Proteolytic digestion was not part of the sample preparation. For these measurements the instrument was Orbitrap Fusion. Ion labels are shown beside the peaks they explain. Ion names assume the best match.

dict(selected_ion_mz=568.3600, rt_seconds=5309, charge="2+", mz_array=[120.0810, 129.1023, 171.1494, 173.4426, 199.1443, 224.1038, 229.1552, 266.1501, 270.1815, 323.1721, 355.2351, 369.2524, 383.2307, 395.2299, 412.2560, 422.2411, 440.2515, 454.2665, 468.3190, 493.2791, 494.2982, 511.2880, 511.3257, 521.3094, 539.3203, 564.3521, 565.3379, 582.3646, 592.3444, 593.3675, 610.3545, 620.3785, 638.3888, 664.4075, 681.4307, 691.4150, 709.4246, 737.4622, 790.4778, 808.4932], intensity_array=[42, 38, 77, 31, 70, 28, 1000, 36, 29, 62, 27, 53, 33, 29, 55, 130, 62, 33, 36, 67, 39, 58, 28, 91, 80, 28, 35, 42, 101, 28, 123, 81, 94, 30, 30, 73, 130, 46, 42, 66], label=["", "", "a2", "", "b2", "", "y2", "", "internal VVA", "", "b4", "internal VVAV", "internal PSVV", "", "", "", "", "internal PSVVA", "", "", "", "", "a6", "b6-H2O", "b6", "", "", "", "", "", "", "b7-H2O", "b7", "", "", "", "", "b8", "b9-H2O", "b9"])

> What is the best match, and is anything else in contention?
1. VVVGPSVVAVPL: 99%

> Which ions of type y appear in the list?
y2.

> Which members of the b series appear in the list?
b2, b4, b6, b7, b8 and b9.